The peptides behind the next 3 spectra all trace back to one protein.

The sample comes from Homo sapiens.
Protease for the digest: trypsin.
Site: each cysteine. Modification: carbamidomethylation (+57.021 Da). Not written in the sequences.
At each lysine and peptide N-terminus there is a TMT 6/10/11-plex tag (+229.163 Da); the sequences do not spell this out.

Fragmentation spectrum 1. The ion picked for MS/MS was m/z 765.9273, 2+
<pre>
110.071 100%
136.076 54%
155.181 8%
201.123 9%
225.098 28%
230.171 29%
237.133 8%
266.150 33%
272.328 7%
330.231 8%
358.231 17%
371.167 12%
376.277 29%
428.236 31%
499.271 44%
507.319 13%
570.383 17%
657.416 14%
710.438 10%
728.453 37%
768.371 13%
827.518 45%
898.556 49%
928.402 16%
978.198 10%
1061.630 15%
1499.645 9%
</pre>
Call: QIVSAVAYVHSQ (near certain, 99%)
Fragment ions:
<pre>
110.071 100% [imm. H]
136.076 54% [imm. Y]
155.181 8% [none]
201.123 9% [none]
225.098 28% [HS internal]
230.171 29% [intact tag]
237.133 8% [none]
266.150 33% [none]
272.328 7% [none]
330.231 8% [a1]
358.231 17% [b1]
371.167 12% [y3]
376.277 29% [none]
428.236 31% [none]
499.271 44% [none]
507.319 13% [none]
570.383 17% [b3]
657.416 14% [b4]
710.438 10% [b5-H2O]
728.453 37% [b5]
768.371 13% [none]
827.518 45% [b6]
898.556 49% [b7]
928.402 16% [none]
978.198 10% [none]
1061.630 15% [b8]
1499.645 9% [none]
</pre>

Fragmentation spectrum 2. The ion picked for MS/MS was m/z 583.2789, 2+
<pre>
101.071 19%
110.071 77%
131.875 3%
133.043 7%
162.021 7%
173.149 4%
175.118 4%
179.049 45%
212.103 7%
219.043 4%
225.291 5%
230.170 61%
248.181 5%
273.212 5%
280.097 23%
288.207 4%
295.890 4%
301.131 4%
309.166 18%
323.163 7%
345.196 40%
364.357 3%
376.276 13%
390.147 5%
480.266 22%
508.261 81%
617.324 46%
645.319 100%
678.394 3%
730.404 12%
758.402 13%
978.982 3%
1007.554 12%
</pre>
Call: DYHLQTC (near certain, 99%)
Fragment ions:
<pre>
101.071 19% [imm. Q]
110.071 77% [imm. H]
131.875 3% [none]
133.043 7% [imm. C(cam)]
162.021 7% [none]
173.149 4% [none]
175.118 4% [none]
179.049 45% [y1]
212.103 7% [none]
219.043 4% [none]
225.291 5% [none]
230.170 61% [intact tag]
248.181 5% [none]
273.212 5% [none]
280.097 23% [y2]
288.207 4% [none]
295.890 4% [none]
301.131 4% [YH internal]
309.166 18% [none]
323.163 7% [none]
345.196 40% [b1]
364.357 3% [none]
376.276 13% [none]
390.147 5% [y3-H2O]
480.266 22% [a2]
508.261 81% [b2]
617.324 46% [a3]
645.319 100% [b3]
678.394 3% [none]
730.404 12% [a4]
758.402 13% [b4]
978.982 3% [none]
1007.554 12% [none]
</pre>

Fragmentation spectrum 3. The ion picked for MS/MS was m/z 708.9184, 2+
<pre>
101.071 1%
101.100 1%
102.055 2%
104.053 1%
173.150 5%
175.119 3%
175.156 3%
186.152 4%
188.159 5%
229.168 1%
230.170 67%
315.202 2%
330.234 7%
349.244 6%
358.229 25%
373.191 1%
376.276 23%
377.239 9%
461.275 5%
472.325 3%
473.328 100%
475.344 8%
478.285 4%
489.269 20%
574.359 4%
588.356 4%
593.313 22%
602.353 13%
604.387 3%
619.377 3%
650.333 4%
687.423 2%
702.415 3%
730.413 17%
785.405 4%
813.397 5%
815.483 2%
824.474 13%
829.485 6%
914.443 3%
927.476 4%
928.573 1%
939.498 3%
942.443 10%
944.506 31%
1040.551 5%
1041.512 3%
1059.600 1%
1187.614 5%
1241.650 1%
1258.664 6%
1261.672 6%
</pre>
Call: QMLQVDPK (near certain, 99%)
Fragment ions:
<pre>
101.071 1% [imm. Q]
101.100 1% [none]
102.055 2% [none]
104.053 1% [imm. M]
173.150 5% [none]
175.119 3% [none]
175.156 3% [none]
186.152 4% [none]
188.159 5% [none]
229.168 1% [none]
230.170 67% [intact tag]
315.202 2% [none]
330.234 7% [a1]
349.244 6% [none]
358.229 25% [b1]
373.191 1% [MLQ internal]
376.276 23% [y1]
377.239 9% [none]
461.275 5% [a2]
472.325 3% [none]
473.328 100% [y2]
475.344 8% [none]
478.285 4% [none]
489.269 20% [b2]
574.359 4% [a3]
588.356 4% [y3]
593.313 22% [none]
602.353 13% [b3]
604.387 3% [none]
619.377 3% [none]
650.333 4% [none]
687.423 2% [y4]
702.415 3% [a4]
730.413 17% [b4]
785.405 4% [none]
813.397 5% [none]
815.483 2% [y5]
824.474 13% [none]
829.485 6% [b5]
914.443 3% [none]
927.476 4% [b6-NH3]
928.573 1% [y6]
939.498 3% [none]
942.443 10% [none]
944.506 31% [b6]
1040.551 5% [none]
1041.512 3% [none]
1059.600 1% [y7]
1187.614 5% [none]
1241.650 1% [none]
1258.664 6% [none]
1261.672 6% [none]
</pre>

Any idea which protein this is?
Maternal embryonic leucine zipper kinase (MELK, Q14680).

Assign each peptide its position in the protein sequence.
QIVSAVAYVHSQ (115-126), DYHLQTC (162-168), QMLQVDPK (242-249).

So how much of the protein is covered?
Coverage 4% (27/651 residues).